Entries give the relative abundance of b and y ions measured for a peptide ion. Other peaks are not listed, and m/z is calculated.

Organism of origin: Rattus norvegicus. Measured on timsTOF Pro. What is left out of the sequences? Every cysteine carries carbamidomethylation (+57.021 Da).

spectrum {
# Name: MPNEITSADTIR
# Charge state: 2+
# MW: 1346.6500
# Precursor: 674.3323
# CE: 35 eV
│ m/e │ RelativeIntensity │ annotation │
│ 229.101 │ 274 │ b2 │
│ 343.143 │ 461 │ b3 │
│ 389.251 │ 246 │ y3 │
│ 472.186 │ 219 │ b4 │
│ 504.278 │ 182 │ y4 │
│ 575.315 │ 370 │ y5 │
│ 585.270 │ 237 │ b5 │
│ 662.347 │ 132 │ y6 │
│ 686.318 │ 237 │ b6 │
│ 763.394 │ 552 │ y7 │
│ 773.350 │ 201 │ b7 │
│ 844.387 │ 100 │ b8 │
│ 876.479 │ 999 │ y8 │
│ 959.414 │ 182 │ b9 │
│ 1005.521 │ 292 │ y9 │
│ 1060.462 │ 260 │ b10 │
│ 1119.564 │ 164 │ y10 │
│ 1216.617 │ 192 │ y11 │
}

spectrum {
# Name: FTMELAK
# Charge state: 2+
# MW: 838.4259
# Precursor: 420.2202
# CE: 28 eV
│ m/e │ RelativeIntensity │ annotation │
│ 218.150 │ 109 │ y2 │
│ 249.123 │ 111 │ b2 │
│ 331.234 │ 253 │ y3 │
│ 460.277 │ 350 │ y4 │
│ 509.206 │ 134 │ b4 │
│ 591.317 │ 999 │ y5 │
│ 622.291 │ 81 │ b5 │
│ 692.365 │ 935 │ y6 │
│ 693.328 │ 94 │ b6 │
}

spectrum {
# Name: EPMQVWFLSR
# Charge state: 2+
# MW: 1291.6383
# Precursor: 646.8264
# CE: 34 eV
│ m/e │ RelativeIntensity │ annotation │
│ 227.103 │ 106 │ b2 │
│ 358.143 │ 204 │ b3 │
│ 375.235 │ 224 │ y3 │
│ 486.202 │ 151 │ b4 │
│ 522.303 │ 148 │ y4 │
│ 708.383 │ 999 │ y5 │
│ 807.451 │ 162 │ y6 │
│ 935.510 │ 196 │ y7 │
│ 1066.550 │ 347 │ y8 │
}

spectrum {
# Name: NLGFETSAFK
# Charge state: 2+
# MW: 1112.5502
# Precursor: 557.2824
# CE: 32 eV
│ m/e │ RelativeIntensity │ annotation │
│ 228.134 │ 759 │ b2 │
│ 294.181 │ 656 │ y2 │
│ 365.218 │ 569 │ y3 │
│ 452.250 │ 649 │ y4 │
│ 553.298 │ 211 │ y5 │
│ 682.341 │ 306 │ y6 │
│ 829.409 │ 401 │ y7 │
│ 886.430 │ 999 │ y8 │
│ 967.452 │ 182 │ b9 │
}